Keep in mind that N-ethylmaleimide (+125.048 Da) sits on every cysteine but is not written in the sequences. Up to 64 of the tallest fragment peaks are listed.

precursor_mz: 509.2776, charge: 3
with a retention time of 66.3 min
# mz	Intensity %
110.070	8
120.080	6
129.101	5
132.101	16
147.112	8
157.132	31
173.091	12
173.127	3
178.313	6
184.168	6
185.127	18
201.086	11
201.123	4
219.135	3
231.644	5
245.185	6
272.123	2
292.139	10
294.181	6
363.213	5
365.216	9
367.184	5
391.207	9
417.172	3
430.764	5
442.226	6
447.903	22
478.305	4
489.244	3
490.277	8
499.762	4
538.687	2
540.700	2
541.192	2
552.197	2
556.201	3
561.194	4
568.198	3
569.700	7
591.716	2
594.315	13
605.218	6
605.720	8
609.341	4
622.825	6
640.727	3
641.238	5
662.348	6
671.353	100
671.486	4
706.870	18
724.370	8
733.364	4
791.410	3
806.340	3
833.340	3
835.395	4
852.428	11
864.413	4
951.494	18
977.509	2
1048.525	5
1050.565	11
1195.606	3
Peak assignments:
mz,ion
147.11,y1 +K
294.18,y2 +F
365.22,y3 +A
478.31,y4 +I
609.34,y5 +M
724.37,y6 +D
852.43,y7 +Q
951.49,y8 +V
1050.57,y9 +V
594.32,y10^2 +H
622.83,y11^2 +G
671.35,y12^2 +P
447.90,y12^3
706.87,y13^2 +A
185.13,b2 +LA
1048.53,b10
129.10,y1-18
835.40,y7-17
662.35,y12-18^2
157.13,a2
292.14,internal PGH
391.21,internal PGHV
442.23,internal VVQD
490.28,internal PGHVV
110.07,immonium H
120.08,immonium F
Call: LAPGHVVQDMIAFK
Posterior probability: 0.99
Molecular formula: C70H112N18O18S
Explained intensity: 67%
Bonds covered: 13 of 13
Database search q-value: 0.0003
Measured neutral mass: 1524.811 Da
Residues the ladder does not order: none

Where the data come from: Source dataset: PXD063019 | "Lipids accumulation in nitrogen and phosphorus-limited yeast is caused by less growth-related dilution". Species listed for the study: Yarrowia lipolytica and Rhodotorula toruloides. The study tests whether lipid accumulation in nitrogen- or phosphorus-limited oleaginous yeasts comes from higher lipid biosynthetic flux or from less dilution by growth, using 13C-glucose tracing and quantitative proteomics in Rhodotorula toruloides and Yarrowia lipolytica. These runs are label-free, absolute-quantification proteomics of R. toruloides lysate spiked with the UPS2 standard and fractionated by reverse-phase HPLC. Sample details: strain: IFO0880; material: cells; method: label-free data-dependent acquisition, Orbitrap Fusion Lumos. Digested with trypsin. Fragmentation mode: HCD.